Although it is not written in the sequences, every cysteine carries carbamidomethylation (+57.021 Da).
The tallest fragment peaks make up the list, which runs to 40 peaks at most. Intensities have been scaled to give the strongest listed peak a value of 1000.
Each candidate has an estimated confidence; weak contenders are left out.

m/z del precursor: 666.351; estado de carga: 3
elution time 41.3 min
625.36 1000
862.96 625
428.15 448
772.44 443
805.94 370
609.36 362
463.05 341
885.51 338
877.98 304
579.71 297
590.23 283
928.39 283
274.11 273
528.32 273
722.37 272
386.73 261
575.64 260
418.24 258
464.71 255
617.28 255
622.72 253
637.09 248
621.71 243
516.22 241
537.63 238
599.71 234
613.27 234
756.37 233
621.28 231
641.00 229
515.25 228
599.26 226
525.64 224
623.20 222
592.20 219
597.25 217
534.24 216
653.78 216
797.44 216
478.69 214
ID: SWNQQHFALLFPKPQR [uncertain]
Neutral mass: 1996.031 Da
Matched peaks:
ion	m/z
y6++	386.73
b7++	464.71
b4	516.22
y4	528.32
y5	625.36
y6	772.44
y7	885.51
b7	928.39

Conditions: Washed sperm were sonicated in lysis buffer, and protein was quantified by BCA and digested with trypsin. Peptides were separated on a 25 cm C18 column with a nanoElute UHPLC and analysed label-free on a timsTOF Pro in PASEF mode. Conditions of this sample: organism: Macaca fascicularis; material: sperm. Protein digestion was performed with trypsin. The instrument used was timsTOF Pro.